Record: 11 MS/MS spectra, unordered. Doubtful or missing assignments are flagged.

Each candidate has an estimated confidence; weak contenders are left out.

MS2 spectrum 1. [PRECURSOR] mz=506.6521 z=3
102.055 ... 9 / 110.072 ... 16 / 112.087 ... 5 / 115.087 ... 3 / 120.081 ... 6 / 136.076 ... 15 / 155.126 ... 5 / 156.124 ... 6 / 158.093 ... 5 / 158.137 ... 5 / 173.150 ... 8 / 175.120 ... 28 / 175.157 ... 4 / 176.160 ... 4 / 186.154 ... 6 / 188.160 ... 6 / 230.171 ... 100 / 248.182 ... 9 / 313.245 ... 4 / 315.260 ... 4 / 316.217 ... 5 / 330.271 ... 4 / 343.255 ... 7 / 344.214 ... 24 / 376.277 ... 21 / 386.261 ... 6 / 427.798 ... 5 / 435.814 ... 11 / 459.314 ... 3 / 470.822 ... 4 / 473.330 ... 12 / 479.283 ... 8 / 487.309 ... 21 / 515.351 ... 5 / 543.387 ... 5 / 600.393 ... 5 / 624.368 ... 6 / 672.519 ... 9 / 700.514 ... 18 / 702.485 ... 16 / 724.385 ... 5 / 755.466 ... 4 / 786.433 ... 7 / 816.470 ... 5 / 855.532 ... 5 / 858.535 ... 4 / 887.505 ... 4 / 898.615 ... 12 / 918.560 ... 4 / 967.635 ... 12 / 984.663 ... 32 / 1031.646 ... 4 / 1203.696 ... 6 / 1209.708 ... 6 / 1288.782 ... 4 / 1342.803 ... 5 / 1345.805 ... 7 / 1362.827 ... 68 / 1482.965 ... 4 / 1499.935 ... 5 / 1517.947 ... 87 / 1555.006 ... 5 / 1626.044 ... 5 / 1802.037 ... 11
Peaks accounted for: 175.12 -> y1 +R | 702.49 -> y4 +AVK[+229.1629] | 918.56 -> y6 +SE | 1031.65 -> y7 +I | 487.31 -> b2 +[+42.0106]-SK[+229.1629] | 600.39 -> b3 +I | 344.21 -> b4++ +S | 816.47 -> b5 +E | 887.51 -> b6 +A | 158.09 -> y1-NH3 | 515.35 -> y2-NH3 | 102.06 -> a1 | 459.31 -> a2 | 1517.95 -> prec | 112.09 -> R-NH3 immonium | 230.17 -> tag ion
Proposed sequence: [+42.0106]-SK[+229.1629]ISEAVK[+229.1629]R - fairly high, 90%
Mods: acetylation on the N-terminus, a TMT 6/10/11-plex tag on K2 and a TMT 6/10/11-plex tag on K8 | Formula: C61[13C]8H122N16[15N]2O19 | Calculated monoisotopic mass: 1516.9343 Da | Species: Homo sapiens | Observed mass: 1516.934 Da

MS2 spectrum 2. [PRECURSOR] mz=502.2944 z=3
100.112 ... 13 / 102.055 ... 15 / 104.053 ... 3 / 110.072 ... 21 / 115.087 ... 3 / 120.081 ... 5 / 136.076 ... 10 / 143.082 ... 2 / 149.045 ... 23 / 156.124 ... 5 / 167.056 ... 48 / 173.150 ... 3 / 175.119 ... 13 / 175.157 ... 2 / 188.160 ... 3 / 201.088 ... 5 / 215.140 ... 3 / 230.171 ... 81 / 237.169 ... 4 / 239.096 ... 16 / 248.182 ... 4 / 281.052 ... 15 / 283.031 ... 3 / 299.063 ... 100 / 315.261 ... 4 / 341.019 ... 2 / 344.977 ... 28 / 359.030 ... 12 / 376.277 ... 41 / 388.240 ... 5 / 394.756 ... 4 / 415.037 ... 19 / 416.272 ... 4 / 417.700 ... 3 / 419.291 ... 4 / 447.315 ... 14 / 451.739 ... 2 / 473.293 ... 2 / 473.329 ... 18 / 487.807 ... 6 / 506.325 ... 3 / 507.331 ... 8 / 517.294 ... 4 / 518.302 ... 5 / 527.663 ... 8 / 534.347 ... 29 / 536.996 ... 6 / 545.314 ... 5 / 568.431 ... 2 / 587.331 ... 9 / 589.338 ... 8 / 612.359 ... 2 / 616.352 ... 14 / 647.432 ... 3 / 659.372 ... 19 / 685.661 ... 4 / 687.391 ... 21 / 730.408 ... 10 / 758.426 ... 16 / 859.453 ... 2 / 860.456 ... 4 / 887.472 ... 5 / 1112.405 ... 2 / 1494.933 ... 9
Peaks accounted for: no ion series assigned
Proposed sequence: no confident match
Observed mass: 1503.861 Da

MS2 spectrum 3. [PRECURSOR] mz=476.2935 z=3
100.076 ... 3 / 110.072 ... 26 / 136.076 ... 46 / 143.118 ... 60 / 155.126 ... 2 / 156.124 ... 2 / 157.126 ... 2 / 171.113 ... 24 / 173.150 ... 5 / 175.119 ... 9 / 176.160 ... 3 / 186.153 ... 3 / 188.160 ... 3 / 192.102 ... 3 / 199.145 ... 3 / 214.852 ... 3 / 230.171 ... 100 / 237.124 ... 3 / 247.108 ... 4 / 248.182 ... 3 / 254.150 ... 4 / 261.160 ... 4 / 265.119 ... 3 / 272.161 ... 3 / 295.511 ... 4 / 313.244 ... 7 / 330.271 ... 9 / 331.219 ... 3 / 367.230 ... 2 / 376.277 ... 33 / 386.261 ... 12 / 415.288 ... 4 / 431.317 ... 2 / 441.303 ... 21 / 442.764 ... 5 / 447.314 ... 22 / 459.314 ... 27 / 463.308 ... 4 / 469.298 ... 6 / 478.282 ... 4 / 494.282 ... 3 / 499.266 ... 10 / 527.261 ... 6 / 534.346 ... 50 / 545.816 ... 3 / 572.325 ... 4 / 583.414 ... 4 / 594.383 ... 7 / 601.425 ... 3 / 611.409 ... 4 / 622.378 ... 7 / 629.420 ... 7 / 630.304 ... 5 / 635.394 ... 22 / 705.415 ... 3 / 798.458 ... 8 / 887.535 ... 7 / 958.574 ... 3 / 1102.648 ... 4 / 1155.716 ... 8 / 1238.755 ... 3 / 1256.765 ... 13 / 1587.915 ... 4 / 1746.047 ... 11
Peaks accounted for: no ion series assigned
Proposed sequence: unidentified
Observed mass: 1425.859 Da

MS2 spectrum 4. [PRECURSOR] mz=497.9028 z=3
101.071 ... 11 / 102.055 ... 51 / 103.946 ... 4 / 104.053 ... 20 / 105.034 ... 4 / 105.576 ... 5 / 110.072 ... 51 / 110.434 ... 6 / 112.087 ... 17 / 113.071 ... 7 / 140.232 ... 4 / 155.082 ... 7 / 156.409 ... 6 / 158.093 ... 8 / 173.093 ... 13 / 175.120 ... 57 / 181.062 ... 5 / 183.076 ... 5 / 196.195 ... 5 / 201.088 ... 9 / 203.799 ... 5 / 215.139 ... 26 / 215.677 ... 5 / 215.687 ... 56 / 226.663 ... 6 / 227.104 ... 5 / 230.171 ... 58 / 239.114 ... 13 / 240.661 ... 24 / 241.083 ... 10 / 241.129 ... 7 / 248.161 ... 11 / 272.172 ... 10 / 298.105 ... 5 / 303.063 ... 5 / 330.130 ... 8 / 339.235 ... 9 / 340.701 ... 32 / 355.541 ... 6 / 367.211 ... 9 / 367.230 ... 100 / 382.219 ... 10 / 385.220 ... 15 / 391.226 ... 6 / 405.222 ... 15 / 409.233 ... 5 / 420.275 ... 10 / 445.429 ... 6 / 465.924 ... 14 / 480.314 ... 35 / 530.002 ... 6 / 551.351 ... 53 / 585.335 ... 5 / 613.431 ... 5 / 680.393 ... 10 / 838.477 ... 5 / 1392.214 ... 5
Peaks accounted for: no ion series assigned
Proposed sequence: no reliable match
Observed mass: 1490.687 Da

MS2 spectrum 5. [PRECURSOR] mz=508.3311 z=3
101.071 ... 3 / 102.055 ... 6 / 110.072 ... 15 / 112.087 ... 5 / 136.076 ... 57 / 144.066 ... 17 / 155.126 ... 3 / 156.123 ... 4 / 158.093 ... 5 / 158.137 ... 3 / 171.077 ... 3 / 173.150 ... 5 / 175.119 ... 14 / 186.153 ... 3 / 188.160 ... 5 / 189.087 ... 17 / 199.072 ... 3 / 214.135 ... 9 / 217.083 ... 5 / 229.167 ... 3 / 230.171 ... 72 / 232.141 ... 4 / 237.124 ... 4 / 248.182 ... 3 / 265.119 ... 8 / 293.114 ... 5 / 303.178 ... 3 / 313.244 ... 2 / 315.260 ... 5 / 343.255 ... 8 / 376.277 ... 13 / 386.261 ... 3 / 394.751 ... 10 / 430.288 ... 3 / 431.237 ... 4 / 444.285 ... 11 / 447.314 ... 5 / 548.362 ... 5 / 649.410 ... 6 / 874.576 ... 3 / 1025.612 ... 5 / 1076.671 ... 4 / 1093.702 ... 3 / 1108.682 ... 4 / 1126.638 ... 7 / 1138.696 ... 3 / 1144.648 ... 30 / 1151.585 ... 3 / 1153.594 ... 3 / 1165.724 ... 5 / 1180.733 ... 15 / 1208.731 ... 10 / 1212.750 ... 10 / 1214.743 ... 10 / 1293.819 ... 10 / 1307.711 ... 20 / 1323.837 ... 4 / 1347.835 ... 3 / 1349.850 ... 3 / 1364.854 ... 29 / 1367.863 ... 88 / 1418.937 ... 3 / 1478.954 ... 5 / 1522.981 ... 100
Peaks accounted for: 376.28 -> y1 +K[+229.1629] | 447.31 -> y2 +A | 548.36 -> y3 +T | 649.41 -> y4 +T | 1093.70 -> y6 +SK[+229.1629] | 1180.73 -> y7 +S | 343.26 -> b1 +[+229.1629]-L | 430.29 -> b2 +S | 874.58 -> b4 +SK[+229.1629] | 1076.67 -> b6 +TT | 315.26 -> a1 | 1522.98 -> prec | 230.17 -> tag ion
Proposed sequence: [+229.1629]-LSSK[+229.1629]TTAK[+229.1629] - fairly high, 90%
Mods: a TMT 6/10/11-plex tag on the N-terminus, a TMT 6/10/11-plex tag on K4 and a TMT 6/10/11-plex tag on K8 | Formula: C59[13C]12H126N13[15N]3O19 | Calculated monoisotopic mass: 1521.9699 Da | Species: Homo sapiens | Observed mass: 1521.971 Da

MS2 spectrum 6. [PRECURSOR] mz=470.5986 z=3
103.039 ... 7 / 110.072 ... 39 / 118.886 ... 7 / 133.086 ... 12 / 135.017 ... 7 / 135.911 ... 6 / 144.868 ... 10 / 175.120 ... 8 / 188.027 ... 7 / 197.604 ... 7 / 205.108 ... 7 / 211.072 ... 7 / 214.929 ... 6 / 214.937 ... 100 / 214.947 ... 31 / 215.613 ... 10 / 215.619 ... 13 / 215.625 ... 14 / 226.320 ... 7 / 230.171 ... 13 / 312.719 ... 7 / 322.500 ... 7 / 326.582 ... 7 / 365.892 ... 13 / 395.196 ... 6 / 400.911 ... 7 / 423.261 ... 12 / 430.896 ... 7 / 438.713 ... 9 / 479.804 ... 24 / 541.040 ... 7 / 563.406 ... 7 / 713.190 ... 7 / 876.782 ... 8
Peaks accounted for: no ion series assigned
Proposed sequence: unknown
Observed mass: 1408.774 Da

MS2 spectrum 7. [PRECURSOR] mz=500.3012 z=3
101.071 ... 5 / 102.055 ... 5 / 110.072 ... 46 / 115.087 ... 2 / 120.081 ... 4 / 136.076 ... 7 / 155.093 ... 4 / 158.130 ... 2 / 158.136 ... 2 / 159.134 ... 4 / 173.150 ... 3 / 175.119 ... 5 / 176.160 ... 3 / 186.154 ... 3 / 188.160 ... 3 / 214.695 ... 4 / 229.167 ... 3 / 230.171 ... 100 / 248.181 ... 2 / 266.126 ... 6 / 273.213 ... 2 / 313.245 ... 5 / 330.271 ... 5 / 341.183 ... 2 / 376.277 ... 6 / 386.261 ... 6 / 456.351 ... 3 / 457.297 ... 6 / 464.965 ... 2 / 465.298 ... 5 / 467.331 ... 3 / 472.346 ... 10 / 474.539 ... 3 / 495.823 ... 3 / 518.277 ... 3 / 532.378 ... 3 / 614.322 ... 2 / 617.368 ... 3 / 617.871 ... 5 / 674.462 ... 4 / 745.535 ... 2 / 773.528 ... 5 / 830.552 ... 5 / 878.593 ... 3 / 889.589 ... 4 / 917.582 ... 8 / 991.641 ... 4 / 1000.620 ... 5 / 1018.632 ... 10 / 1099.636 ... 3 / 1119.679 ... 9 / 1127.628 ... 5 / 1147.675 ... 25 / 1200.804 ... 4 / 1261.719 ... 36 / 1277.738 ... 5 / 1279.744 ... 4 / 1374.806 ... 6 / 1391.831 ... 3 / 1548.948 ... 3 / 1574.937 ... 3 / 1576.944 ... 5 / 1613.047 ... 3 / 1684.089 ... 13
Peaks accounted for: no ion series assigned
Proposed sequence: no reliable match
Observed mass: 1497.882 Da

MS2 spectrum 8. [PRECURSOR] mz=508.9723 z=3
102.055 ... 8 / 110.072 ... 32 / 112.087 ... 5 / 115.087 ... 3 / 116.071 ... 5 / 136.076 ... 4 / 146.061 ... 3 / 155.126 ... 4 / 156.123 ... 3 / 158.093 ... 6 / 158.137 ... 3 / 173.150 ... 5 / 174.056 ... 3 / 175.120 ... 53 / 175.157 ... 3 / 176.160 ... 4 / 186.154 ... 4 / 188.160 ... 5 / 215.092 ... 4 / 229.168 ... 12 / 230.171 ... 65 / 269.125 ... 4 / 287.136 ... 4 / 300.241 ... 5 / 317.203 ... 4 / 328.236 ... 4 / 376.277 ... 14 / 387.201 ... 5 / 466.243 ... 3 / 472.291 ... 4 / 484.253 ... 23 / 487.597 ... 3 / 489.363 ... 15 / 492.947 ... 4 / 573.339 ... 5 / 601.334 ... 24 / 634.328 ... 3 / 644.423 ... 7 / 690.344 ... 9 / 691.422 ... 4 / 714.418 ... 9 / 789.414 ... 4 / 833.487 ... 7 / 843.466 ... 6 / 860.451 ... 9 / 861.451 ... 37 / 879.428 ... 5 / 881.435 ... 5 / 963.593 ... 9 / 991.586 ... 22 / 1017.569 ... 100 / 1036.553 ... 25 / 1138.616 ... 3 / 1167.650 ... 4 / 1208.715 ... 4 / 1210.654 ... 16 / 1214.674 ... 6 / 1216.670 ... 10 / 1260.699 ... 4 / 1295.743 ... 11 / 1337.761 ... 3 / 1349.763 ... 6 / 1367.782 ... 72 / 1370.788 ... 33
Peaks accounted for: 376.28 -> y1 +K[+229.1629] | 489.36 -> y2 +L | 691.42 -> y4 +SD | 1208.72 -> y6 +C[+57.0215]K[+229.1629] | 317.20 -> b1 +[+229.1629]-S | 1036.55 -> b5 | 230.17 -> tag ion
Proposed sequence: [+229.1629]-SC[+57.0215]K[+229.1629]SDLK[+229.1629] - low, 55% or something else - low, 45%
Observed mass: 1523.895 Da

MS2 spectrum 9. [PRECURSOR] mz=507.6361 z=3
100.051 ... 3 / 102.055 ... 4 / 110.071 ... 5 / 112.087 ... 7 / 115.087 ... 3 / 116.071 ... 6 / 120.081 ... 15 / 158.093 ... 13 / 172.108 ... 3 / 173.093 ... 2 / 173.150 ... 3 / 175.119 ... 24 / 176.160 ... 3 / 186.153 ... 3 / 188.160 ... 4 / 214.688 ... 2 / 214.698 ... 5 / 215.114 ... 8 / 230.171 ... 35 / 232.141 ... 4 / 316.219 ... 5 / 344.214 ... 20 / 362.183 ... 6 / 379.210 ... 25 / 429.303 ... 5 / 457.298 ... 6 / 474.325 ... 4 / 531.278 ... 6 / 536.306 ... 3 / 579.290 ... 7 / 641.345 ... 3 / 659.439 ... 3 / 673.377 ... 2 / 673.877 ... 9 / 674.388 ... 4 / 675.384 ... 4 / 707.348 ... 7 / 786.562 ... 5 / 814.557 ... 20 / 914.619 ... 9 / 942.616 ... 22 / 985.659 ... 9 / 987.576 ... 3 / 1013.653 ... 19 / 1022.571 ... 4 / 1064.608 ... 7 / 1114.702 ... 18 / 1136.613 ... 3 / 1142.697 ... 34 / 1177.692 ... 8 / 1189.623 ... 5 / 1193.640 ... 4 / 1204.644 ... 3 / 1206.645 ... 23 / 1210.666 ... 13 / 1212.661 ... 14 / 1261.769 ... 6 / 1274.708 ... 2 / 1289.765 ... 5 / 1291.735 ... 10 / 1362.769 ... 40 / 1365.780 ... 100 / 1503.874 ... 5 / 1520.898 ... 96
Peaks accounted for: 175.12 -> y1 +R | 232.14 -> y2 +G | 379.21 -> y3 +F | 579.29 -> y5 +AE | 707.35 -> y6 +Q | 1064.61 -> y7 +K[+229.1629] | 1177.69 -> y8 +I | 344.21 -> b1 +[+229.1629]-N | 457.30 -> b2 +I | 814.56 -> b3 +K[+229.1629] | 942.62 -> b4 +Q | 1013.65 -> b5 +A | 1142.70 -> b6 +E | 1289.77 -> b7 +F | 158.09 -> y1-NH3 | 215.11 -> y2-NH3 | 362.18 -> y3-NH3 | 316.22 -> a1 | 429.30 -> a2 | 786.56 -> a3 | 914.62 -> a4 | 985.66 -> a5 | 1114.70 -> a6 | 1261.77 -> a7 | 1520.90 -> prec | 102.06 -> E immonium | 112.09 -> R-NH3 immonium | 120.08 -> F immonium | 230.17 -> tag ion
Proposed sequence: [+229.1629]-NIK[+229.1629]QAEFGR - high, 99%
Mods: a TMT 6/10/11-plex tag on the N-terminus and a TMT 6/10/11-plex tag on K3 | Formula: C62[13C]8H115N17[15N]2O18 | Calculated monoisotopic mass: 1519.8877 Da | Observed mass: 1519.886 Da

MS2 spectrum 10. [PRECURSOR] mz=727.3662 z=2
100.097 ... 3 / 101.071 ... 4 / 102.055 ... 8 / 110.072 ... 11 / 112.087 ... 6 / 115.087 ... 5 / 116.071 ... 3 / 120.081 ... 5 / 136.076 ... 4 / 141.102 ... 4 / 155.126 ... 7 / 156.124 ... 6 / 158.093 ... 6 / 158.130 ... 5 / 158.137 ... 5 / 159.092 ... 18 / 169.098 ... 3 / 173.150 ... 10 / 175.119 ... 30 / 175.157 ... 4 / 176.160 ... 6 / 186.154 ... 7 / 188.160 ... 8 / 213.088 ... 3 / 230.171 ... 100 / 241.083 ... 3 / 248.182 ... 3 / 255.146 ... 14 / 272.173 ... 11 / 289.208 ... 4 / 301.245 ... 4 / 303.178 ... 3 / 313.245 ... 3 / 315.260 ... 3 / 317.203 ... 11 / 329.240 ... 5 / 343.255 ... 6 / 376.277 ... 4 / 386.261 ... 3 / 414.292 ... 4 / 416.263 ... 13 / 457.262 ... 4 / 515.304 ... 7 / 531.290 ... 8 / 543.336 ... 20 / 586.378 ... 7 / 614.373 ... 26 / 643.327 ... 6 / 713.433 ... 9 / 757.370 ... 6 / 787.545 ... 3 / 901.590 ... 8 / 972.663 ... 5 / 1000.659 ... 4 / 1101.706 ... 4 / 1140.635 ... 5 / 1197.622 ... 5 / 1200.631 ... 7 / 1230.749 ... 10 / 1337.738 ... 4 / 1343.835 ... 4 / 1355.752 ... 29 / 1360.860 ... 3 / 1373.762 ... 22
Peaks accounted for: no ion series assigned
Proposed sequence: no reliable match
Observed mass: 1452.718 Da

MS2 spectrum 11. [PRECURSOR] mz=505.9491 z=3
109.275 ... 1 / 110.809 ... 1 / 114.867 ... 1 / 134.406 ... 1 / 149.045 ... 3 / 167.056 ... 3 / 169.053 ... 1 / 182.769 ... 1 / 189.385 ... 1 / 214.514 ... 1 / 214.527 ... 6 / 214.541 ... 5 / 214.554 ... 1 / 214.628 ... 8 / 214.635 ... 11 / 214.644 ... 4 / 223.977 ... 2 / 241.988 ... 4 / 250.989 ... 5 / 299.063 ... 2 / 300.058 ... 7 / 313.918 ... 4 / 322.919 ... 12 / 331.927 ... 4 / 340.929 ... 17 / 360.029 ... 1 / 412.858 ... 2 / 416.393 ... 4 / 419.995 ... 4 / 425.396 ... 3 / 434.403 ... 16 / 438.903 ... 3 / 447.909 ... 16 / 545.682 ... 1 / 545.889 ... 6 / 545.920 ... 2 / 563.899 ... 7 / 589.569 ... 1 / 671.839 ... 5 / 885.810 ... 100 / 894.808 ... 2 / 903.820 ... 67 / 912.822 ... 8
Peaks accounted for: no ion series assigned
Proposed sequence: none found
Observed mass: 1514.825 Da

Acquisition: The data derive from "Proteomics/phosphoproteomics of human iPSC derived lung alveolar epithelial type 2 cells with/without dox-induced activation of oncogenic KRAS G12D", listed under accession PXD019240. The sample was obtained from Homo sapiens. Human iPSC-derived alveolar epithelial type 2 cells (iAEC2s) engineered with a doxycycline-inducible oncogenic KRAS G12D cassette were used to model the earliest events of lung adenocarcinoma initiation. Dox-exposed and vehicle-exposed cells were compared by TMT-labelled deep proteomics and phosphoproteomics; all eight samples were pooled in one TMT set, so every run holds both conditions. The digest was prepared with trypsin. Instrument: Q Exactive HF-X. The software merged each recognised isotope cluster into one peak at charge 1.